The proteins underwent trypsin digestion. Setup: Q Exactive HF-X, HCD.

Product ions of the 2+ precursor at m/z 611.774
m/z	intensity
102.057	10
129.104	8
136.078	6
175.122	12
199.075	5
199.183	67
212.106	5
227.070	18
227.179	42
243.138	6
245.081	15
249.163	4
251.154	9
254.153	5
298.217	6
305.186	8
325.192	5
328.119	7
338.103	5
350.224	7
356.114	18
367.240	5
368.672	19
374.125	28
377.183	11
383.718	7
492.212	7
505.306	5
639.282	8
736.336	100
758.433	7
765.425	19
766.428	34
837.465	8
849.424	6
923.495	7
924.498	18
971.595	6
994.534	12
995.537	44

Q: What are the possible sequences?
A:
1. EDELPFDSDR (prob. 0.99)

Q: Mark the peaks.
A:
  175.122 y1
  377.183 y3
  492.212 y4
  639.282 y5
  736.336 y6
  368.672 y6^2
  849.424 y7
  245.081 b2
  374.125 b3
  227.070 b2-H2O
  356.114 b3-H2O
  102.057 a1
  243.138 int. EL
Apparently also in the isolation window: LLASAPYSISAK (2+), giving b2 227.179, b3 298.217, y3 305.186, y5 505.306, y7 765.425, y9 923.495, y10 994.534